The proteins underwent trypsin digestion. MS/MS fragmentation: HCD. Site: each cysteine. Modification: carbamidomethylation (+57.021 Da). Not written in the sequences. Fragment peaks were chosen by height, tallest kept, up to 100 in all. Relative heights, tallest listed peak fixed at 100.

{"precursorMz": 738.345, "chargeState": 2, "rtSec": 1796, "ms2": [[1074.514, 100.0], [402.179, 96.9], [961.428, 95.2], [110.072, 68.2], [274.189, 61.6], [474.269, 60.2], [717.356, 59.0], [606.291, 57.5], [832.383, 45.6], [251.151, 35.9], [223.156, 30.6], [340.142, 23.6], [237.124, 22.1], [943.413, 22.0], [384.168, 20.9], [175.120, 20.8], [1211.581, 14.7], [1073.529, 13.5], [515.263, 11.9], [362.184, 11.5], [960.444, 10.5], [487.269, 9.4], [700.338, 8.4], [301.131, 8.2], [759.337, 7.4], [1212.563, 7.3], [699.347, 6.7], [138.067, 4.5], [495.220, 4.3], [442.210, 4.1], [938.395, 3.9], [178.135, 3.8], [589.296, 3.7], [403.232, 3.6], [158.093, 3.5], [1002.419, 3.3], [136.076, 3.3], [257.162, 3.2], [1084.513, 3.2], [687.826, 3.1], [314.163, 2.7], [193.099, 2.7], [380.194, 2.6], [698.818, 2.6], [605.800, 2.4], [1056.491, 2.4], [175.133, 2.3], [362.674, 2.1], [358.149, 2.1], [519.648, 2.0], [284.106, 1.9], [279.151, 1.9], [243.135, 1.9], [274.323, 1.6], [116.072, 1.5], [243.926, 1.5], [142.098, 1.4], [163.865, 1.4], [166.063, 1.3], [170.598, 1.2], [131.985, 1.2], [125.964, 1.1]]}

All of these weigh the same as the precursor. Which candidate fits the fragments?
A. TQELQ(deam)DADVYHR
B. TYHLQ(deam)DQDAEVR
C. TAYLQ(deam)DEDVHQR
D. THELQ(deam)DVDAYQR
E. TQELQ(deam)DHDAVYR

B, which is TYHLQ(deam)DQDAEVR. The matched b and y ions number 2 for A, 16 for B, 2 for C, 2 for D and 2 for E.

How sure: 0.99
Fragment assignments:
immonium H	110.072
immonium Y	136.076
y1-17	158.093
y1	175.120
int. HL-28	223.156
a2	237.124
int. LQ(deam)	243.135
int. HL	251.151
y2-17	257.162
y2	274.189
int. YH	301.131
int. HLQ(deam)	380.194
b3-18	384.168
b3	402.179
y3	403.232
y4	474.269
a4	487.269
int. HLQ(deam)D	495.220
b4	515.263
y5	589.296
y10^2	606.291
y11^2	687.826
y6-18	699.347
y6-17	700.338
y6	717.356
b6	759.337
y7	832.383
y8-18	943.413
y8	961.428
b8	1002.419
y9-18	1056.491
y9	1074.514
y10	1211.581